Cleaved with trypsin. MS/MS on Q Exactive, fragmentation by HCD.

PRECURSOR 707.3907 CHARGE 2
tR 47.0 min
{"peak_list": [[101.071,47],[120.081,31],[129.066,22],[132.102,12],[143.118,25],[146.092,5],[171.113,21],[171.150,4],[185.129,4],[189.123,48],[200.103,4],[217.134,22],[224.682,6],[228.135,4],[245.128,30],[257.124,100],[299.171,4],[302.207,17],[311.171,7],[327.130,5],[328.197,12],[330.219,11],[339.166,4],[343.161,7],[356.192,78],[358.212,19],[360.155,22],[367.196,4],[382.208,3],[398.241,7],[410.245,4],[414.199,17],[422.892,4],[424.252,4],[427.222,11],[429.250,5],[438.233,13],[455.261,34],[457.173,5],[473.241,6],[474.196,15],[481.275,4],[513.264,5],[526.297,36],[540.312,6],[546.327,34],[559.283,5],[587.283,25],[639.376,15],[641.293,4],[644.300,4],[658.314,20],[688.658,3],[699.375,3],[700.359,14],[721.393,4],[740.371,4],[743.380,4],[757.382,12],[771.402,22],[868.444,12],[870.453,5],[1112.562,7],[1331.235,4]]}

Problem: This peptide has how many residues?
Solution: Number of residues: 14.

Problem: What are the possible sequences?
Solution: GAQVVAINDPFIGL (99%)

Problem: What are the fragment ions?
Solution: 101.071 [a2] | 120.081 [F immonium] | 129.066 [b2] | 132.102 [y1] | 171.113 [y2-H2O] | 185.129 [internal AI] | 189.123 [y2] | 200.103 [internal AQ] | 217.134 [internal PF-CO] | 228.135 [internal QV] | 245.128 [internal PF] | 257.124 [b3] | 299.171 [internal AQV] | 302.207 [y3] | 327.130 [internal NDP] | 328.197 [a4] | 339.166 [b4-NH3] | 343.161 [internal IND] | 356.192 [b4] | 358.212 [internal PFI] | 360.155 [internal DPF] | 398.241 [internal AQVV] | 414.199 [internal AIND] | 438.233 [b5-NH3] | 455.261 [b5] | 473.241 [internal DPFI] | 474.196 [internal NDPF] | 526.297 [b6] | 546.327 [y5] | 639.376 [b7] | 757.382 [y7-H2O] | 868.444 [b9] | 1112.562 [b11]

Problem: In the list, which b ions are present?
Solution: b2, b3, b4, b5, b6, b7, b9 and b11.

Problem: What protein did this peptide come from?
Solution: Glyceraldehyde-3-phosphate dehydrogenase (A0A2P0XIG5), residues 24 to 37 (not unique: other genes encoding it, 3).

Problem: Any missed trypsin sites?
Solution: Zero.

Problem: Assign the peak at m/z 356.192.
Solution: The ion observed at m/z 356.192 is b4. It represents the first 4 residues (GAQV), charge 1+.